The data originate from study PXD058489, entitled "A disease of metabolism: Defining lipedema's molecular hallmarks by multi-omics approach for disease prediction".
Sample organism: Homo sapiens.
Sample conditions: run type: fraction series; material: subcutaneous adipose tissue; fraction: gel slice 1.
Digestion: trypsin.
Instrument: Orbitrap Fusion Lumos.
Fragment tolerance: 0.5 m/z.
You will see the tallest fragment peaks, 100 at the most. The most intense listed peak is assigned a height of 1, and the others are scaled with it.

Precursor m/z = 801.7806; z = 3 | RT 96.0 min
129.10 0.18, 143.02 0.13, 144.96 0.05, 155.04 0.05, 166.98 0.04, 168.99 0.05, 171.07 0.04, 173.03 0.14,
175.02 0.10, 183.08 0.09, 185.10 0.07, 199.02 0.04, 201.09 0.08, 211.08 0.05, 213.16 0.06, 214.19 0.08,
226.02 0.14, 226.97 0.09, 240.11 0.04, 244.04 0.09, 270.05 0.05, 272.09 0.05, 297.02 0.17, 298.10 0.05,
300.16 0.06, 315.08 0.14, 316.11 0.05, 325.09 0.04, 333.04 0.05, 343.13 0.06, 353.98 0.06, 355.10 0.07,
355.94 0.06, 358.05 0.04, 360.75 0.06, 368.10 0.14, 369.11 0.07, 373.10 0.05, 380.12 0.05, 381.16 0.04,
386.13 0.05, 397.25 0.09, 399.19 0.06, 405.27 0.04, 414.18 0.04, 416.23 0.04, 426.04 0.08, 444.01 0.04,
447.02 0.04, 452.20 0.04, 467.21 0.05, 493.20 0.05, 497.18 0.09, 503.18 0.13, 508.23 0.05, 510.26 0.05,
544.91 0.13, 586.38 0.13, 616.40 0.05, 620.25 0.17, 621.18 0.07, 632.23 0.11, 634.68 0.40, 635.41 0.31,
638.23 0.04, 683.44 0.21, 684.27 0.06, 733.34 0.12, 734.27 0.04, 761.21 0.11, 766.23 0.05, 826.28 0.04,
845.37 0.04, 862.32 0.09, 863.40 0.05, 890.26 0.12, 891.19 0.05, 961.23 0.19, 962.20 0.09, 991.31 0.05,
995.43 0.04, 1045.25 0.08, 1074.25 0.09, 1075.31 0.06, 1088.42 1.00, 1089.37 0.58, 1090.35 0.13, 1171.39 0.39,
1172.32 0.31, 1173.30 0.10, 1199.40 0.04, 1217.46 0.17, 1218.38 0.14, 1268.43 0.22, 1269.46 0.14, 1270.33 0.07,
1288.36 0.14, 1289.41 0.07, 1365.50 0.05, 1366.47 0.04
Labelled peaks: no ion series assigned
Candidates: none found
Precursor neutral mass: 2402.320 Da